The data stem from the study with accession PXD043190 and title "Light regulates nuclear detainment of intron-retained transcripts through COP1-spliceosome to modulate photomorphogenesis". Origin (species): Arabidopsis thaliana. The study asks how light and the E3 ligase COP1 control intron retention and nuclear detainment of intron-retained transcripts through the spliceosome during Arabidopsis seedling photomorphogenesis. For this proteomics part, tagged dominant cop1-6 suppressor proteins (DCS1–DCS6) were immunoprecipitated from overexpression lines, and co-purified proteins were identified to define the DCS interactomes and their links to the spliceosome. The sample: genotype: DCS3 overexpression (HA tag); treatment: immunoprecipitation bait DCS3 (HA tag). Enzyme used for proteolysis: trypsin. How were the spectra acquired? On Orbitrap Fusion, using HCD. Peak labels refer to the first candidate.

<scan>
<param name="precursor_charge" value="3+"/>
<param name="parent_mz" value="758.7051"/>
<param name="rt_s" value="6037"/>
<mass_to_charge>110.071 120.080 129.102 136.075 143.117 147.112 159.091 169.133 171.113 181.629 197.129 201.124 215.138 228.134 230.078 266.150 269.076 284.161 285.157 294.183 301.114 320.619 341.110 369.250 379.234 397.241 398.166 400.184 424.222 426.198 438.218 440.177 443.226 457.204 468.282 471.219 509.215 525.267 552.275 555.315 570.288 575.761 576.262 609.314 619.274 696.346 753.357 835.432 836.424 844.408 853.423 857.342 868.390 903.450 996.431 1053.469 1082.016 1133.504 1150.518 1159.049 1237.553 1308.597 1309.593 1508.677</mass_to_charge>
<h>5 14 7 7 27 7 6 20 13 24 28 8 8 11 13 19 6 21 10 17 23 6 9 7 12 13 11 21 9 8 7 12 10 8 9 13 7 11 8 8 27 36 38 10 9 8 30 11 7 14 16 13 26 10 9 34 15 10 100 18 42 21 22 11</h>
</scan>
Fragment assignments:
147.11 → y1
294.18 → y2
609.31 → y4
696.35 → y5
753.36 → y6
868.39 → y7
996.43 → y8
1053.47 → y9
1150.52 → y10
575.76 → y10²⁺
1237.55 → y11
619.27 → y11²⁺
1308.60 → y12
1508.68 → y14
171.11 → b2
285.16 → b3
400.18 → b4
471.22 → b5
570.29 → b6
129.10 → y1-H2O
1133.50 → y10-NH3
844.41 → y16-NH3²⁺
552.28 → b6-H2O
835.43 → b9-H2O
836.42 → b9-NH3
143.12 → a2
443.23 → a5
169.13 → int(VP-CO)
197.13 → int(VP)
201.12 → int(SI)
228.13 → int(LN)
230.08 → int(ND)
266.15 → int(PVS-H2O)
284.16 → int(PVS)
301.11 → int(NDA)
398.17 → int(PGQD)
468.28 → int(PVSIA)
555.32 → int(PVSIAS)
120.08 → imm. F
159.09 → imm. W
576.26 → y10²⁺ M+1
1309.59 → y12 M+1
Proposed peptide: GLNDAVPVSIASPGQDGSWEFK (high)
Molecular formula: C101H152N26O34 | Theoretical neutral mass: 2273.0964 Da | Precursor error: -1.3 ppm | Measured neutral mass: 2273.093 Da | Residues the ladder does not order: G1-L2, P7-V8, S9-I10, W19-E20